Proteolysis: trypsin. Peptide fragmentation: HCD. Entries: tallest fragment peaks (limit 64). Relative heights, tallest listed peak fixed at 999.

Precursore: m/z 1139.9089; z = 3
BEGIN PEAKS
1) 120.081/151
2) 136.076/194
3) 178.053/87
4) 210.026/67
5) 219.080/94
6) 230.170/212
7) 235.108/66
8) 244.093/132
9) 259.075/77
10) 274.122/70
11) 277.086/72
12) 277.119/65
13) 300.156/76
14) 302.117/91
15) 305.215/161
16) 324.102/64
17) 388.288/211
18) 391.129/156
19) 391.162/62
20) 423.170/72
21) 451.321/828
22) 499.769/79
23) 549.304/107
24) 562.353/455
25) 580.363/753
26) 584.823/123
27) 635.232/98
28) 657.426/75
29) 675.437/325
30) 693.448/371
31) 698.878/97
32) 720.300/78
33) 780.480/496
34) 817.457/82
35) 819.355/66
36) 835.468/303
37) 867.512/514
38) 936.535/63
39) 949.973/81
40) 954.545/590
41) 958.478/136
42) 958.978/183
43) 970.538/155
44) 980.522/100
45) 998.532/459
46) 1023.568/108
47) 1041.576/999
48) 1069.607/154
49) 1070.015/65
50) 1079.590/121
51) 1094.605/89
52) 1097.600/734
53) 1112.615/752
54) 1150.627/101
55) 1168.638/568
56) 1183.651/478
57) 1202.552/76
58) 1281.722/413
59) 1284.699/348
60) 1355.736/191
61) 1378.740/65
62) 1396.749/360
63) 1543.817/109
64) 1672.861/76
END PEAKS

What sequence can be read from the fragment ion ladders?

Precursor neutral mass is 3416.705 Da (m/z 1139.9089, charge state 3+).

y ladder, read from the C-terminal end, beginning with water plus a proton (19.018):
y1 451.321: +432.303 = K(+304.21)
y2 580.363: +129.042 = E
y3 693.448: +113.085 = L/I
y4 780.480: +87.032 = S
y5 867.512: +87.032 = S
y6 954.545: +87.033 = S
y7 1041.576: +87.031 = S
y8 1112.615: +71.039 = A
y9 1183.651: +71.036 = A
y10 1284.699: +101.048 = T
y11 1355.736: +71.037 = A
From the end of the y ladder to the whole peptide (MH+): 2061.98 = an unresolved gap

Start at 1.007 (a proton) and follow the b series from the N-terminus:
b2 562.353: +561.346 = tentatively E + K(+304.21), order unknown
b3 675.437: +113.084 = L/I
b4 835.468: +160.031 = C(+57.02)
b5 998.532: +163.064 = Y
b6 1097.600: +99.068 = V
b7 1168.638: +71.038 = A
b8 1281.722: +113.084 = L/I
b9 1396.749: +115.027 = D
b10 1543.817: +147.068 = F
b11 1672.861: +129.044 = E

The complement of y 1355.736 lies 390.12 from b 1672.861: an unresolved gap

These steps get as far as <561.346>LC[Carbamidomethyl]YVALDFE<390.12>ATAASSSSLEK[TMTpro], leaving the gaps open. I and L are not distinguished.

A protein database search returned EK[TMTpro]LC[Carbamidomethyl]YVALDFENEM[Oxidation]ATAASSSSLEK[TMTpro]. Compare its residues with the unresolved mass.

561.346: EK[TMTpro], 561.345 by calculation
390.12: NEM[Oxidation], 390.121 by calculation
Calculated mass 3416.698 Da; observed 3416.705 Da.

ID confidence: secure
Marked peaks: 451.321 y1 +K[TMTpro]; 580.363 y2 +E; 693.448 y3 +L; 780.480 y4 +S; 867.512 y5 +S; 954.545 y6 +S; 1041.576 y7 +S; 1112.615 y8 +A; 1183.651 y9 +A; 1284.699 y10 +T; 1355.736 y11 +A; 562.353 b2 +EK[TMTpro]; 675.437 b3 +L; 835.468 b4 +C[Carbamidomethyl]; 998.532 b5 +Y; 499.769 b5(2+); 1097.600 b6 +V; 549.304 b6(2+); 1168.638 b7 +A; 584.823 b7(2+); 1281.722 b8 +L; 1396.749 b9 +D; 698.878 b9(2+); 1543.817 b10 +F; 1672.861 b11 +E; 958.478 b13(2+) +NE; 936.535 y6-18; 1023.568 y7-18; 1094.605 y8-18; 657.426 b3-18; 817.457 b4-18; 980.522 b5-18; 1079.590 b6-18; 1150.627 b7-18; 1378.740 b9-18; 970.538 a5; 1069.607 a6; 219.080 int(M[Oxidation]A); 244.093 int(EN); 259.075 int(EM[Oxidation]-18); 274.122 int(LC[Carbamidomethyl]); 277.086 int(EM[Oxidation]); 277.119 int(FE); 300.156 int(ALD); 324.102 int(C[Carbamidomethyl]Y); 391.129 int(NEM[Oxidation]); 391.162 int(FEN); 423.170 int(C[Carbamidomethyl]YV); 120.081 immonium F; 136.076 immonium Y; 305.215 whole tag; 958.978 b13(2+) 13C